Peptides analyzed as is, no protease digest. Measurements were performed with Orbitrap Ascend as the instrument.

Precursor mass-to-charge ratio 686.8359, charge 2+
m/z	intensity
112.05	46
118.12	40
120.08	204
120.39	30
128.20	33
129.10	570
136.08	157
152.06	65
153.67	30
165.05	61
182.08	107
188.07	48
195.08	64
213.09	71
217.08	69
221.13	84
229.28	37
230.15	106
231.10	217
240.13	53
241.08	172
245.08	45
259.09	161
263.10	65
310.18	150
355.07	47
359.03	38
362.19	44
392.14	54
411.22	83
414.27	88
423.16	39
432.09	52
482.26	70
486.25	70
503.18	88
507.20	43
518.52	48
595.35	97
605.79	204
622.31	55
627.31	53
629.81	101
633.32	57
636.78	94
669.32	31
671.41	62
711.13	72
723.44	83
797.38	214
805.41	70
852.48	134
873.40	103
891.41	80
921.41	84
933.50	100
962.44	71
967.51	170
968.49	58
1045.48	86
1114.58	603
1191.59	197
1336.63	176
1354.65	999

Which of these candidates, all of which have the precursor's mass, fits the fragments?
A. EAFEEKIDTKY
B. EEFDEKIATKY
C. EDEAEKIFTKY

EEFDEKIATKY, option B. Counting the matched b and y ions gives 6 for A, 14 for B and 7 for C.

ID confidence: 0.99
Ions assigned:
  1114.58 y9
  231.10 a2
  120.08 imm F
  1191.59 b10
  241.08 b2-H2O
  967.51 y8
  259.09 b2
  136.08 imm Y
  310.18 y2
  852.48 y7
  182.08 y1
  230.15 int TK
  873.40 b7-H2O
  595.35 y5
  414.27 int KIAT
  503.18 b4-H2O
  1045.48 b9-H2O
  411.22 y3
  723.44 y6
  891.41 b7
  962.44 b8
  482.26 y4
  486.25 int DEKI
  217.08 int DE-CO
  263.10 int FD
  622.31 y10++
  392.14 int EFD
  245.08 int DE